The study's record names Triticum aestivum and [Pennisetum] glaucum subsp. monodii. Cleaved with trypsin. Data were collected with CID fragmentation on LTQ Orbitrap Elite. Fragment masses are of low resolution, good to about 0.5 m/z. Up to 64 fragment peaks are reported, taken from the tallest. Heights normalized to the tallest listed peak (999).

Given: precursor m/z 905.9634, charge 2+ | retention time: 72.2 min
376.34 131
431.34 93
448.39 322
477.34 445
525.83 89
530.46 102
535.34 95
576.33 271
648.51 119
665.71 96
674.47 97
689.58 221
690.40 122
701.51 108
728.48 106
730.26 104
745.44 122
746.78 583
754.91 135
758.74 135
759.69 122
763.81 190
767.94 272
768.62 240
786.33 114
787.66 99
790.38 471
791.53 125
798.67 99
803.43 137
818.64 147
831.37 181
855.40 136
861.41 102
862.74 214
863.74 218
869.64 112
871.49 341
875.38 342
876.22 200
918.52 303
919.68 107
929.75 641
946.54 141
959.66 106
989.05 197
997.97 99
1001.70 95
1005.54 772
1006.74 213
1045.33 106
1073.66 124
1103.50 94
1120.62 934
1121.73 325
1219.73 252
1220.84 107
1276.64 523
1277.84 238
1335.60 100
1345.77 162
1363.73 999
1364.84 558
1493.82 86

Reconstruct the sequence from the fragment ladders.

The precursor ion at m/z 905.9634 carries charge 2+, so its neutral mass is 1809.912 Da.

Reading the y ions from the C-terminus, with water plus a proton (19.018) as the start:
y 376.34: +357.32 = a stretch that the mass alone does not identify
y 477.34: +101.00 = T
y 576.33: +98.99 = V
y 689.58: +113.25 = L/I
y 790.38: +100.80 = T
y 861.41: +71.03 = A
y 918.52: +57.11 = G
y 1005.54: +87.02 = S
y 1120.62: +115.08 = D
y 1219.73: +99.11 = V
y 1276.64: +56.91 = G
y 1363.73: +87.09 = S
MH+ exceeds the last y ion by 447.19, corresponding to a stretch that the mass alone does not identify

Stepping through the b ions from the N-terminus, beginning from a proton (1.007):
b 448.39: +447.38 = a stretch that the mass alone does not identify
b 535.34: +86.95 = S

These singly charged ions give only part of the sequence: [gap 447.38]SGVDSGATLVT[gap 357.32]. Read L as L or I.

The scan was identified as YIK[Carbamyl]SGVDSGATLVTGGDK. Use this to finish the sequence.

447.38 = YIK[Carbamyl] (calculated 447.248)
357.32 = GGDK (calculated 357.165)
The whole peptide comes to 1809.911 Da, against 1809.912 measured.

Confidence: high, 90%
Peaks accounted for: 376.34 (y4), 431.34 (b3-NH3 or y9(2+)), 448.39 (b3), 477.34 (y5), 535.34 (b4), 576.33 (y6), 674.47 (b6-NH3), 689.58 (y7), 690.40 (y7 iso1), 767.94 (y16(2+)), 790.38 (y8), 791.53 (y8 iso1), 861.41 (y9), 875.38 (b8-H2O), 876.22 (b8-H2O iso1), 918.52 (y10), 919.68 (y10 iso1), 1005.54 (y11), 1103.50 (y12-NH3), 1120.62 (y12), 1121.73 (y12 iso1), 1219.73 (y13), 1220.84 (y13 iso1), 1276.64 (y14), 1345.77 (y15-H2O), 1363.73 (y15), 1364.84 (y15 iso1)